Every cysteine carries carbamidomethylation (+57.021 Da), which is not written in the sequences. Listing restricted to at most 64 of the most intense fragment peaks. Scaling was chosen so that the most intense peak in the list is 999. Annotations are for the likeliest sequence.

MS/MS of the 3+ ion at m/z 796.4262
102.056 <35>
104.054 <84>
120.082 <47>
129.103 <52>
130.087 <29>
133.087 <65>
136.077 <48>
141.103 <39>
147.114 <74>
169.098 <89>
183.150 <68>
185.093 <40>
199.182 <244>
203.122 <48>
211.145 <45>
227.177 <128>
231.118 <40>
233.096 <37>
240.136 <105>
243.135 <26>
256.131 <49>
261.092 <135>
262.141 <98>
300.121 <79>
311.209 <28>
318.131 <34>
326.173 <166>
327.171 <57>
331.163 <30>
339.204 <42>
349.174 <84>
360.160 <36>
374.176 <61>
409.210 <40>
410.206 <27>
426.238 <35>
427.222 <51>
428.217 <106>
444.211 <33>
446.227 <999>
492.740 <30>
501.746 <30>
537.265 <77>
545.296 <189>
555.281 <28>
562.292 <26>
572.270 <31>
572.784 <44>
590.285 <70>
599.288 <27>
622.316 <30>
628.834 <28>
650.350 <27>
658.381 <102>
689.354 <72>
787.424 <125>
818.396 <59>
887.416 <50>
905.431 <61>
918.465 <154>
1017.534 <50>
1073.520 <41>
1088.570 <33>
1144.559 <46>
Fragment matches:
Imm-E 102.056
Imm-M 104.054
y1-H2O+ 129.103
y1-NH3+ 130.087
Imm-Y 136.077
internal-PA-CO 141.103
y1+ 147.114
internal-PA 169.098
internal-LP-CO 183.150
internal-SP 185.093
a2+ 199.182
internal-VM-CO 203.122
internal-LP 211.145
b2+ 227.177
internal-VM 231.118
internal-ME-CO 233.096
internal-PAA 240.136
internal-EL 243.135
internal-SPA 256.131
internal-ME 261.092
y2+ 262.141
internal-PSD 300.121
internal-PLD 326.173
internal-SPAA 327.171
y3-H2O+ 331.163
internal-PAAV 339.204
y3+ 349.174
internal-VME 360.160
internal-MEL 374.176
internal-PLDT 427.222
y4-H2O+ 428.217
y4+ 446.227
y5+ 545.296
internal-PLDTY 590.285
internal-PAAVME 599.288
y12++ 628.834
y6+ 658.381
internal-PLDTYV 689.354
y7+ 787.424
y8+ 918.465
y9+ 1017.534
y10+ 1088.570
Best candidate: LLPLDTYVESPAAVMELVPSDK 99%
Molecular formula: C108H175N23O35S | Calculated mass: 2386.2342 Da | Mass error: +9.5 ppm | Explained intensity: 82% | Source protein: Fucose mutarotase (FUOM, A2VDF0) | Organism: Homo sapiens | Precursor neutral mass: 2386.257 Da | Residues the ladder does not order: P3-S10, P11-A12

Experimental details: The sample comes from Homo sapiens. The enzyme used for digestion was trypsin. Fragmented by HCD.